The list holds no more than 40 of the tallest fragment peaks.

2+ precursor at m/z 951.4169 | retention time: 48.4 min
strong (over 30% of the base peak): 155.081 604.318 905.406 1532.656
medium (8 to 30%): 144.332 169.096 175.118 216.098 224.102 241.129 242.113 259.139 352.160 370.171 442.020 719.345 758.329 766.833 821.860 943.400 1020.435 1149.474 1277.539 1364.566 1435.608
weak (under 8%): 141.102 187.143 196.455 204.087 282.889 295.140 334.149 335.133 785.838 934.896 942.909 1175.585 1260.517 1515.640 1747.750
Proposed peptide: GPSQPASQEDGEDSGVWR (prob. 0.99)
Mods: none; Calculated monoisotopic mass: 1900.8187 Da; Cleavages seen: 12 of 17; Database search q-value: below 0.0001; Measured neutral mass: 1900.819 Da
Assignments:
141.102	internal PA-CO
155.081	b2+
169.096	internal PA
175.118	y1+
216.098	internal SQ
224.102	b3-H2O+
242.113	b3+
352.160	b4-H2O+
370.171	b4+
604.318	y5+
719.345	y6+
766.833	y14++
821.860	y15-H2O++
905.406	y8+
942.909	precursor-NH3++
1020.435	y9+
1149.474	y10+
1260.517	y11-NH3+
1277.539	y11+
1364.566	y12+
1435.608	y13+
1515.640	y14-NH3+
1532.656	y14+
1747.750	y16+

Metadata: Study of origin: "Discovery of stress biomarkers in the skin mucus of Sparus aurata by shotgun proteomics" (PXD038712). The biological material was derived from Sparus aurata. Conditions of this sample: material: skin mucus; treatment: hypoxia. Digestion of the proteins employed trypsin. Note that the instrument was Q Exactive.